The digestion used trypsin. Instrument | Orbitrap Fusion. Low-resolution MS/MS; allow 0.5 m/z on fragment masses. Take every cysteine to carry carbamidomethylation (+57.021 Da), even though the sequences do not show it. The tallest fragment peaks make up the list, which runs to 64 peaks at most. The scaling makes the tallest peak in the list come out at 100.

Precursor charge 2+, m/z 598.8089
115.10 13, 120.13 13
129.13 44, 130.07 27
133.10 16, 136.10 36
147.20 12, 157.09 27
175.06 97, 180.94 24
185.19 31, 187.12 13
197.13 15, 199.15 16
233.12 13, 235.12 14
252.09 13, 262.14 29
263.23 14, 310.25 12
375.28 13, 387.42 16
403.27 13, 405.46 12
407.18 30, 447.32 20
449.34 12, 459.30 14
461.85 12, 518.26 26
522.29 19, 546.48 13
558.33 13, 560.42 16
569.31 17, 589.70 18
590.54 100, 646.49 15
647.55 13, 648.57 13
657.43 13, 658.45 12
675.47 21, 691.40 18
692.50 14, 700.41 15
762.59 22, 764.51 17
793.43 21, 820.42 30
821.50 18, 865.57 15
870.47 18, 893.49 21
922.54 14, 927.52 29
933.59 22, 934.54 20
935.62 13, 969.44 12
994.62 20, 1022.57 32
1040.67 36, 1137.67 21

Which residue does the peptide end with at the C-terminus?
R = arginine.

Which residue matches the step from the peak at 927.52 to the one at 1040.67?
The match is leucine or isoleucine (L/I): gap 113.15, residue mass 113.08.

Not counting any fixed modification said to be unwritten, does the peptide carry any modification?
None to report.

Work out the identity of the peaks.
[(129.13, "a1"), (136.10, "imm(Y)"), (157.09, "y1-H2O"), (175.06, "y1"), (522.29, "y4"), (546.48, "b4"), (657.43, "b5-H2O"), (675.47, "b5"), (762.59, "b6"), (764.51, "y6"), (865.57, "a7"), (893.49, "b7"), (927.52, "y7"), (994.62, "a8"), (1022.57, "b8"), (1040.67, "y8")]

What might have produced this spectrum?
RLYIESMER (99%)

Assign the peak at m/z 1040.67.
Ion: y8. m/z: 1040.67. Corresponds to the last 8 residues (LYIESMER), charge 1+.